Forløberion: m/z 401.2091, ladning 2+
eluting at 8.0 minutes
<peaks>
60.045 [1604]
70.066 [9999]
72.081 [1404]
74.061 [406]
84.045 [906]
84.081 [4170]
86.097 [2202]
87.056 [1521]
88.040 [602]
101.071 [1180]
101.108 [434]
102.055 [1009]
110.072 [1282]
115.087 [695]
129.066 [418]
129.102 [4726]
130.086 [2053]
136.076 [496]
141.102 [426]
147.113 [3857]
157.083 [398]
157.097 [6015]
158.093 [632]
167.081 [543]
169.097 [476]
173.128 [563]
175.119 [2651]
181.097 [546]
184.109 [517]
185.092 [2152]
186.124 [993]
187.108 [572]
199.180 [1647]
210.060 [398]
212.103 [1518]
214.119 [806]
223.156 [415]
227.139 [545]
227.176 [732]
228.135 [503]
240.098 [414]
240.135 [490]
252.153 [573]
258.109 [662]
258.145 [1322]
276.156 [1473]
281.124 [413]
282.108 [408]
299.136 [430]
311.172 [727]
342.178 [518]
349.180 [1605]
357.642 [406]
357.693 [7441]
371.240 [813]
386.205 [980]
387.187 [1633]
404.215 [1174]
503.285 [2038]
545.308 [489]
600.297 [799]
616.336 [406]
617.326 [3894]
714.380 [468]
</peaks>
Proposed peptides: {"SPNVQEK": "99%"}
Formula: C33H56N10O13 | Explained intensity: 79% | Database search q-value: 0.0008 | Protein: Uncharacterized protein R05D3.9 (R05D3.9/R05D3.10, P34542) | Position in protein: 84-90 | Protein's organism: Caenorhabditis elegans | Precursor neutral mass: 800.404 Da | Order not fixed by the main ion series: none
Ions assigned:
a1 60.045
imm(P) 70.066
imm(V) 72.081
imm(E-H2O) 84.045
imm(K-NH3) 84.081
imm(N) 87.056
imm(Q) 101.071
imm(K) 101.108
imm(E) 102.055
y1-H2O 129.102
y1-NH3 130.086
y1 147.113
a2 157.097
b2-H2O 167.081
int(PN-CO) 184.109
b2 185.092
int(NV-CO) 186.124
int(PN) 212.103
int(NV) 214.119
int(VQ) 228.135
int(QE-H2O) 240.098
int(QE) 258.109
y2-H2O 258.145
y2 276.156
b3-H2O 281.124
b3-NH3 282.108
b3 299.136
int(PNV) 311.172
int(NVQ) 342.178
y6-NH3++ 349.180
y6++ 357.693
y3-H2O 386.205
y3-NH3 387.187
y3 404.215
y4 503.285
y5-NH3 600.297
y5 617.326
y6 714.380

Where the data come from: The study's record names Caenorhabditis elegans and Homo sapiens. The study examines how metazoan cells clear proteins made by stop codon readthrough into the 3′UTR, involving the BAG6 chaperone complex and the ribosome collision sensor GCN1. Proteomics covers affinity pull-downs (GFP-Trap interactome and mRNA pull-down of a YFP reporter) from C. elegans and samples from human HEK293 cells. Proteolysis was carried out with trypsin. Spectra were acquired by HCD fragmentation; the instrument was Q Exactive HF.